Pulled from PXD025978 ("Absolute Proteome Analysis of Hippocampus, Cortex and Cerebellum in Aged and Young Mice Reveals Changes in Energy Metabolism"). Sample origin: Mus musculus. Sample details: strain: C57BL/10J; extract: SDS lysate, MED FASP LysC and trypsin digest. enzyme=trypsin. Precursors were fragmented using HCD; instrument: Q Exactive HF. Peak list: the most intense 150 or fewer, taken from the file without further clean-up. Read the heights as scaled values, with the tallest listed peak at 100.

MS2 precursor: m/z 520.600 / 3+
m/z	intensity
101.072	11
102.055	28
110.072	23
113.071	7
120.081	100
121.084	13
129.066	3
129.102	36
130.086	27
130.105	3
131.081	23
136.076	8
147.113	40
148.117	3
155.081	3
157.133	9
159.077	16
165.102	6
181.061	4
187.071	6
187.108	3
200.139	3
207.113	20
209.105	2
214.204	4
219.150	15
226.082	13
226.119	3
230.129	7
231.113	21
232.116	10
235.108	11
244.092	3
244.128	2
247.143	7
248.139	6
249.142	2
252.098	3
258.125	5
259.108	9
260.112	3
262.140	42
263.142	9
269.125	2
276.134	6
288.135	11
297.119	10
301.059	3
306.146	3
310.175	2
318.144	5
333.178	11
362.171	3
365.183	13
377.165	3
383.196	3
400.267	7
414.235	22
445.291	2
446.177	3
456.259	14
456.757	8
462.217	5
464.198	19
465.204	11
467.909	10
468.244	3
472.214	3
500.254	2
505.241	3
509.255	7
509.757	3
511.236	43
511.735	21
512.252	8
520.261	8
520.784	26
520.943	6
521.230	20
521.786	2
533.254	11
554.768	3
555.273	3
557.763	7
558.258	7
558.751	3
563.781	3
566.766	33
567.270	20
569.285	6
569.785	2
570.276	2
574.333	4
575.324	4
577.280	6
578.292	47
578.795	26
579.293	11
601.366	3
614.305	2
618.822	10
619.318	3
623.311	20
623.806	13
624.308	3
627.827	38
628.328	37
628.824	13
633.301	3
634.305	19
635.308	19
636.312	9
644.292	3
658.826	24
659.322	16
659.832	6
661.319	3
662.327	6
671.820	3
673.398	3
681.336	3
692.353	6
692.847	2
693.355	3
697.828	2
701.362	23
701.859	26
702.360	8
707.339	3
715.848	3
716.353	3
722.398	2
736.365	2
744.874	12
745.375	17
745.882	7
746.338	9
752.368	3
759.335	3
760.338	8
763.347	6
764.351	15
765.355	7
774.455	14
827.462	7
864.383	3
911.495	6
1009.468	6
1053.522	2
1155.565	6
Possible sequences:
1. ASFVDEHTVRGVDK - near certain
Elemental formula: C67H106N20O23
Calculated mass: 1558.7740 Da
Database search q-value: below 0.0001
Protein match: Thioredoxin reductase 2, mitochondrial (Txnrd2, Q9JLT4)
Position in protein: 159-172
Observed mass: 1558.778 Da
Order not fixed by the main ion series: D5-E6, R10-V12
Fragment assignments: {"147.113": "y1", "262.140": "y2", "574.333": "y5", "673.398": "y6", "774.455": "y7", "911.495": "y8", "456.259": "y8++", "1155.565": "y10", "578.292": "y10++", "627.827": "y11++", "701.362": "y12++", "467.909": "y12+++", "744.874": "y13++", "159.077": "b2", "306.146": "b3", "707.339": "b13++", "129.102": "y1-H2O", "130.086": "y1-NH3", "244.128": "y2-H2O", "569.285": "y10-H2O++", "618.822": "y11-H2O++", "692.353": "y12-H2O++", "736.365": "y13-NH3++", "288.135": "b3-H2O", "131.081": "a2", "207.113": "SF-CO internal", "219.150": "FV-CO internal", "235.108": "SF internal", "247.143": "FV internal", "362.171": "FVD internal", "102.055": "imm. E", "110.072": "imm. H", "120.081": "imm. F", "121.084": "imm. F isotope", "130.105": "y1-H2O isotope", "148.117": "y1 isotope", "263.142": "y2 isotope", "456.757": "y8++ isotope", "468.244": "y12+++ isotope", "569.785": "y10-H2O++ isotope", "578.795": "y10++ isotope", "579.293": "y10++ 2nd isotope", "619.318": "y11-H2O++ isotope", "628.328": "y11++ isotope", "628.824": "y11++ 2nd isotope", "701.859": "y12++ isotope", "702.360": "y12++ 2nd isotope", "745.375": "y13++ isotope", "745.882": "y13++ 2nd isotope"}
Probably mixed in: QFEGLSDDK, charge 2, m/z 519.74; its peaks: b2 276.134, y3 377.165, y4 464.198, y5 577.280, y6 634.305, y7 763.347